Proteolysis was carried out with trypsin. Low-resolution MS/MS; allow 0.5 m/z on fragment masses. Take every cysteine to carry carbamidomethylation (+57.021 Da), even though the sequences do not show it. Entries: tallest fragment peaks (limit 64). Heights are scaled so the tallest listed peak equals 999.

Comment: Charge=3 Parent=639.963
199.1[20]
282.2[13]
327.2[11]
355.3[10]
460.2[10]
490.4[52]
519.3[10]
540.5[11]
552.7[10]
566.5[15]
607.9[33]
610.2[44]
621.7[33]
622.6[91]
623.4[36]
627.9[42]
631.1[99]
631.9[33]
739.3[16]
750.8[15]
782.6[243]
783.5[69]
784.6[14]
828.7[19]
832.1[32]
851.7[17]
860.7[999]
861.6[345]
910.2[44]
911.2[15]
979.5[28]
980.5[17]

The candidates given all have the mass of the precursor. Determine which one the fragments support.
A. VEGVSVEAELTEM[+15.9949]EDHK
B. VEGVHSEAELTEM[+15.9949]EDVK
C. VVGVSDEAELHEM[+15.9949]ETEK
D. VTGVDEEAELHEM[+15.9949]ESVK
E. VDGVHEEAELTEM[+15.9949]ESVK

C. Matched b and y ions by option: 2 for A, 3 for B, 9 for C, 1 for D and 2 for E.

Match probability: 99%
Ion assignments: y15(2+) = 860.7; y13(2+) = 782.6; y16(2+) = 910.2; y10-H2O(2+) = 607.9; y14(2+) = 832.1; b2 = 199.1